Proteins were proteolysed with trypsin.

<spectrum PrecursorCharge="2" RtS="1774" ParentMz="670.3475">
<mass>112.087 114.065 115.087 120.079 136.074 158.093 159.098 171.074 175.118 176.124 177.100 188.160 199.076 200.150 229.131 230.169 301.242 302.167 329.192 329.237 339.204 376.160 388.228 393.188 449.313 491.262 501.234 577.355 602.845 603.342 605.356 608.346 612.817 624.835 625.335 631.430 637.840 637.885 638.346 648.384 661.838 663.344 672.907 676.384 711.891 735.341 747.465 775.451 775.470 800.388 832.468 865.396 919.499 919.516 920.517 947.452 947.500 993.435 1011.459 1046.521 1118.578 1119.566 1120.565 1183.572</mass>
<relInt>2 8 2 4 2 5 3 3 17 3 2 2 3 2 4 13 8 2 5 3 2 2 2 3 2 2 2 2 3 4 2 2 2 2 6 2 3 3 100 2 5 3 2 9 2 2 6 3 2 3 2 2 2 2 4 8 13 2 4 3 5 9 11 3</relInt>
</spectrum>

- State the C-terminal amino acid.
  Arginine, written R.

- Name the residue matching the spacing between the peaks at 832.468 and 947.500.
  Peak-to-peak difference 115.032; matches aspartate (D), residue mass 115.027.

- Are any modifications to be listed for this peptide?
  Yes, modified as follows: a TMT 6/10/11-plex tag on the N-terminus and oxidation on M8.

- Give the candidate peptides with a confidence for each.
  [TMT6plex]-VFEAVGDM[Oxidation]AR
How sure: very strong, 99%
Other possibilities: nothing close

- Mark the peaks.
  175.118 [y1 +R]; 393.188 [y3 +M[Oxidation]A]; 735.341 [y7]; 1011.459 [y9 +FE]; 329.237 [b1 +[TMT6plex]-V]; 676.384 [b4 +FEA]; 775.451 [b5 +V]; 832.468 [b6 +G]; 947.500 [b7 +D]; 158.093 [y1-NH3]; 229.131 [y2-NH3]; 329.192 [y3-CH4SO]; 376.160 [y3-NH3]; 800.388 [y8-CH4SO]; 947.452 [y9-CH4SO]; 993.435 [y9-H2O]; 301.242 [a1]; 577.355 [a3]; 919.499 [a7]; 638.346 [parent-CH4SO²⁺]; 661.838 [parent-NH3²⁺]; 112.087 [immonium R-NH3]; 120.079 [immonium F]; 230.169 [tag ion]; 176.124 [y1+i]

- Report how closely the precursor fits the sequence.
  The calculated m/z equals 670.3475; accordingly, the error equals 0.0 ppm.